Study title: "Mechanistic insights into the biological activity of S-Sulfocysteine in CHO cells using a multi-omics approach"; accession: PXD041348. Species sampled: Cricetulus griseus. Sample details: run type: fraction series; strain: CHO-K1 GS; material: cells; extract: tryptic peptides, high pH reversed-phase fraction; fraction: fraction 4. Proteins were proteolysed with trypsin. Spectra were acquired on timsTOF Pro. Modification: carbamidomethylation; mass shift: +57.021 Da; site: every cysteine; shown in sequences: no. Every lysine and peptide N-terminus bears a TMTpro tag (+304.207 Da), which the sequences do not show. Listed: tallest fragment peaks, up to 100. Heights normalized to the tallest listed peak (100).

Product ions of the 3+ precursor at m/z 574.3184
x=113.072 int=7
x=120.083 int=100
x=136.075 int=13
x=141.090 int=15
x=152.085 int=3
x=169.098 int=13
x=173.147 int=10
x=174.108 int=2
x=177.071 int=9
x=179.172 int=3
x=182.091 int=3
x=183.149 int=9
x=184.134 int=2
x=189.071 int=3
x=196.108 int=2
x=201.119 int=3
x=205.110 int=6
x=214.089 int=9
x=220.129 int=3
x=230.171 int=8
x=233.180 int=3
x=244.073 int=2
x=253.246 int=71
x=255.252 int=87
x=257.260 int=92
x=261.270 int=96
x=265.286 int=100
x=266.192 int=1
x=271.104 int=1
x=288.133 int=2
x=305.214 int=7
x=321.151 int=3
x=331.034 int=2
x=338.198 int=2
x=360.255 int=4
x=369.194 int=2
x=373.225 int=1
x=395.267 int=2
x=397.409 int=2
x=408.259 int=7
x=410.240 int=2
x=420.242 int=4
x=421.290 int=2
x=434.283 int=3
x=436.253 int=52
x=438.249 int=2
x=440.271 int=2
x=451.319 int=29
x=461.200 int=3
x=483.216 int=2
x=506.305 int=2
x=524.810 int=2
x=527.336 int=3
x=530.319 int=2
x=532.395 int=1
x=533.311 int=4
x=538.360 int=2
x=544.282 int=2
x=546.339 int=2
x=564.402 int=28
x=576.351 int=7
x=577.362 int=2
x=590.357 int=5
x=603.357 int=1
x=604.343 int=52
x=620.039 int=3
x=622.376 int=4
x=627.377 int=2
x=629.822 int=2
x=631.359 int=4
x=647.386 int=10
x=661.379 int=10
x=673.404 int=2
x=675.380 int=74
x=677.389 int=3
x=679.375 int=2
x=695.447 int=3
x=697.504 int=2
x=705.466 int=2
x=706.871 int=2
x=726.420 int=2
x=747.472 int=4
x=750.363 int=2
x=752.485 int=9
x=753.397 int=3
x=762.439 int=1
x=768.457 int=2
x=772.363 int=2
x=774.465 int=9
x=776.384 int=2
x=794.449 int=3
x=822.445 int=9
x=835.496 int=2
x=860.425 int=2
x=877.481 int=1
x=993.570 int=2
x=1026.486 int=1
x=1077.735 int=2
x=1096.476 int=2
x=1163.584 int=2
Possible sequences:
1. MPAAFM(ox)GMLK (prob. 55%)
2. MPAAFMGM(ox)LK (prob. 45%)
Measured neutral mass: 1719.933 Da
Identified fragments under the best match: cleaved tag 305.214, a1 408.259, b1 436.253, y1 451.319, b2 533.311, y2 564.402, a3 576.351, b3 604.343, a4 647.386, b4 675.380, y3 695.447, a5 794.449, b5 822.445, y5-CH4SO 835.496